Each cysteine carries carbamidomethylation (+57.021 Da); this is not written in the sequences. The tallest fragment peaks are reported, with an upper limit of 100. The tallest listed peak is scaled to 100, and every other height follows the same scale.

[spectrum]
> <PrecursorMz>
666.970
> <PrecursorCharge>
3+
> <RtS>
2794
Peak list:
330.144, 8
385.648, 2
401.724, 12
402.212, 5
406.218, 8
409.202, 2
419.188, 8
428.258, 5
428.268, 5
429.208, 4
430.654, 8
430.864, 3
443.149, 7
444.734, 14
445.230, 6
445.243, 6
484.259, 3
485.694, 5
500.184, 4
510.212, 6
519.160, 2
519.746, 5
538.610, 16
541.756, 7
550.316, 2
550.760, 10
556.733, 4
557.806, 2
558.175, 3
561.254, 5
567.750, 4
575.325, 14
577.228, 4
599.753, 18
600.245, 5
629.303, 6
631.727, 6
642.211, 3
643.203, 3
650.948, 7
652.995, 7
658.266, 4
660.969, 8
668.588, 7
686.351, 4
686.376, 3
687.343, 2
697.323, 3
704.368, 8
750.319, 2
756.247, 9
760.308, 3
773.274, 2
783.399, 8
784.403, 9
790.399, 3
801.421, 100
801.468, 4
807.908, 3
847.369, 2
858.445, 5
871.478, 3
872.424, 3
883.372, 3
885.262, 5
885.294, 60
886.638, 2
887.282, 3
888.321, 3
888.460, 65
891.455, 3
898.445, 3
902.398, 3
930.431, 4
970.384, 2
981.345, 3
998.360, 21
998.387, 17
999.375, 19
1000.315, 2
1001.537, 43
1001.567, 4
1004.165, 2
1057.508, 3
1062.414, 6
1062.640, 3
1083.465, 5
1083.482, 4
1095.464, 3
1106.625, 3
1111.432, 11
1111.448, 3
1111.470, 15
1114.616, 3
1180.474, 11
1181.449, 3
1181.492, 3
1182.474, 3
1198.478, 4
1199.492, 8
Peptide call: RGS[Phospho]M[Oxidation]NNELLSPEFGPVR
Posterior probability: 99%
Competing matches: none in contention
Mods: phosphorylation on S3 and oxidation on M4; Elemental formula: C81H132N25O30PS; Monoisotopic mass: 1997.9030 Da; Share of listed intensity explained: 55%; Source protein: Membrane-associated phosphatidylinositol transfer protein 1 (PITPNM1, O00562)
Annotation:
y4 428.258
b7++ 443.149
y8++ 444.734
b10-H3PO4++ 550.760
y10++ 557.806
y5 575.325
b10++ 599.753
b5 642.211
b6-H3PO4 658.266
p-H2O+++ 660.969
y6-H2O 686.351
y6-NH3 687.343
y6 704.368
b6 756.247
y7-NH3 784.403
y7 801.421
b7 885.294
y8 888.460
a8 970.384
b8-NH3 981.345
b8 998.387
y9 1001.537
a9 1083.465
b9 1111.470
y10 1114.616
b10-H2O 1180.474
b10-NH3 1181.449
b10 1198.478

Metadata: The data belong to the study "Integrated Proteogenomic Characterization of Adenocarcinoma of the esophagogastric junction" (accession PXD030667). Taxonomy: Homo sapiens. The proteins underwent trypsin digestion. The instrument was autoflex.